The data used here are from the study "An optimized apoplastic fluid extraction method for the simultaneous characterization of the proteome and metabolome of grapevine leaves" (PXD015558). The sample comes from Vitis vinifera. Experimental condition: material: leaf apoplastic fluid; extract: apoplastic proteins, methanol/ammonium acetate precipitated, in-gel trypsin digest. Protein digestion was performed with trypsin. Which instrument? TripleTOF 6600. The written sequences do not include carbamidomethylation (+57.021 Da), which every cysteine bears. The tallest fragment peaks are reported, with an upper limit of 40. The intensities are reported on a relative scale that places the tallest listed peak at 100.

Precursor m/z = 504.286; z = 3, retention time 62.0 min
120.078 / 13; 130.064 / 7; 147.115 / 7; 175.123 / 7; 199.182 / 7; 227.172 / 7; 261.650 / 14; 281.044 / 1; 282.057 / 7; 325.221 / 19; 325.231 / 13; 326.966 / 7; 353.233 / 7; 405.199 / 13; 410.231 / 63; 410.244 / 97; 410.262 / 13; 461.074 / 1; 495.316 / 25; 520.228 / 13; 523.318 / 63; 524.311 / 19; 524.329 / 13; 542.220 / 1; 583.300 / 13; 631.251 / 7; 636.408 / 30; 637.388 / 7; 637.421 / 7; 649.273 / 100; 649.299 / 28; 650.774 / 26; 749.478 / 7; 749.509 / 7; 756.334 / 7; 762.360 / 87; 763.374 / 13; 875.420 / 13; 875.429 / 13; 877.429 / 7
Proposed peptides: {"(+26)-LGGVGLILIEDETR": "probable"}
Theoretical neutral mass: 1509.8403 Da
Bonds covered: 8 of 13
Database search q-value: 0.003
Neutral mass: 1509.836 Da
Labelled peaks:
y5+: 649.273
b5+: 410.244
y6+: 762.360
b6+: 523.318
b7+: 636.408
y3+: 405.199
y4+: 520.228
b6+ M+1: 524.329
y6+ M+1: 763.374
y7+: 875.429
y1+: 175.123
internal LI-CO: 199.182
internal LI: 227.172
y5-H2O+: 631.251
b7+ M+1: 637.421
b8+: 749.478